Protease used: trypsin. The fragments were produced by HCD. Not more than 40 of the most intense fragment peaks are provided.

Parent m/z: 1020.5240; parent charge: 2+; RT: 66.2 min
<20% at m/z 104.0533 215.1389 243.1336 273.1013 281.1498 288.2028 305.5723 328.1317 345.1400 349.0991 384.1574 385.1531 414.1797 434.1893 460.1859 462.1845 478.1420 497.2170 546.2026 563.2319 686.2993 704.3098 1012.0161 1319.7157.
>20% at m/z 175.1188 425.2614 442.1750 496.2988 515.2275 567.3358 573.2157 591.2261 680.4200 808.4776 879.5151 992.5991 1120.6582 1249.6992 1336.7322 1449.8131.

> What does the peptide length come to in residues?
Its length is 19 residues.

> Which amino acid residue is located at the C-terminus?
The residue is arginine (R).

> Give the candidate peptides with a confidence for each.
1. ELCGGMISEQIAQLAAHLR (secure, 99%)

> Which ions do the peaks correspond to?
y1 175.1188; y2 288.2028; y3 425.2614; y4 496.2988; y5 567.3358; y6 680.4200; y7 808.4776; y8 879.5151; y9 992.5991; y10 1120.6582; y11 1249.6992; y12 1336.7322; y13 1449.8131; b2 243.1336; b5 460.1859; b6 591.2261; b7 704.3098; y12-NH3 1319.7157; b3-H2O 328.1317; b4-H2O 385.1531; b5-H2O 442.1750; b6-H2O 573.2157; b7-H2O 686.2993; a2 215.1389; a6 563.2319; prec-NH3++ 1012.0161; int. SEQ 345.1400; int. CGGM 349.0991; immonium M 104.0533

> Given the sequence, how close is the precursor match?
The error is +2.1 ppm relative to the theoretical m/z of 1020.5219.

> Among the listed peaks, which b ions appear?
b2, b5, b6 and b7.

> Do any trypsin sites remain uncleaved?
Missed cleavages: none.

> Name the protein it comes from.
Collagen, type IX, alpha 3 (Col9a3, A2ACT7), residues 523 to 541.